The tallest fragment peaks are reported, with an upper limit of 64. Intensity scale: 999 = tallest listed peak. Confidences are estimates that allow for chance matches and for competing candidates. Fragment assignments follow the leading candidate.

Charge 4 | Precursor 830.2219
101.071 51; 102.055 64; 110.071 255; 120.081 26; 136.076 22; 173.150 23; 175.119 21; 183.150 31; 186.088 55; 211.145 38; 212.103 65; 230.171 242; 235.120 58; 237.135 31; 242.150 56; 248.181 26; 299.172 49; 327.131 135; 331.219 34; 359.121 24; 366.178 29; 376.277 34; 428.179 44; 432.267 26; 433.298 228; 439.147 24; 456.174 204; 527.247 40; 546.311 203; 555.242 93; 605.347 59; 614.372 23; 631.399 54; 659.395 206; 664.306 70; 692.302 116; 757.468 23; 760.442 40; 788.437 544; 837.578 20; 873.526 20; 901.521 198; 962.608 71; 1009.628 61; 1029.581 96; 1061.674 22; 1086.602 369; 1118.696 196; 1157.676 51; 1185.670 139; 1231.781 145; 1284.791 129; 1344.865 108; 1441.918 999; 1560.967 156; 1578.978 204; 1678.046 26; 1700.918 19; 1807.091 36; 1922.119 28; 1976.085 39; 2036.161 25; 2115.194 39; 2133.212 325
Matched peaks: 1441.918: y10 | 788.437: b5 | 1086.602: b8 | 2133.212: y16 | 110.071: immonium H | 230.171: intact tag | 433.298: y2 | 659.395: b4 | 1578.978: y11 | 456.174: int PNDE | 546.311: b3 | 901.521: b6 | 1118.696: y7 | 1560.967: y11-H2O | 1231.781: y8 | 1185.670: b9 | 327.131: int PND | 692.302: int PNDEVH | 1344.865: y9 | 1029.581: b7 | 555.242: int PNDEV | 962.608: y5 | 212.103: int PN | 102.055: immonium E | 605.347: y4 | 235.120: int HP | 242.150: int LQ | 186.088: int QG | 631.399: a4 | 1157.676: a9 | 101.071: immonium Q | 299.172: int LQG | 760.442: a5 | 2115.194: y16-H2O | 211.145: int PL | 1807.091: y13 | 331.219: b1 | 376.277: y1 | 237.135: int VH | 183.150: int PL-CO | 366.178: int EVH | 1922.119: y14 | 1678.046: y12 | 432.267: b2 | 2036.161: y15 | 359.121: int NDE | 1061.674: y6 | 837.578: int PLLGVK[TMT6plex] | 873.526: a6
Potential peptides: {"[TMT6plex]-TTNIELQGVPNDEVHPLLGVK[TMT6plex]GDGK[TMT6plex]": "99%"}
Elemental formula: C138[13C]12H248N35[15N]3O45
Intensity explained: 91%
Cleavages seen: 23 of 24
Protein match: Retinoblastoma-binding protein 5 (RBBP5, Q15291)
Organism: Homo sapiens
Stretches of unproven order: G22-D23

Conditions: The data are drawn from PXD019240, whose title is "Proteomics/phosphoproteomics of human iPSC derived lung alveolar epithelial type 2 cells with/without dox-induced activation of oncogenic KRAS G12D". Origin (species): Homo sapiens. Sample conditions: strain: iPSC line with NKX2-1 GFP and SFTPC tdTomato reporters; material: iPSC-derived alveolar epithelial type 2 cells; genotype: doxycycline-inducible KRAS G12D in AAVS1; extract: whole proteome; tmt mix: doxycycline vs vehicle. Digested with trypsin. Data were collected on Q Exactive HF-X. Charge deconvolution was applied to those fragments whose charge was readable.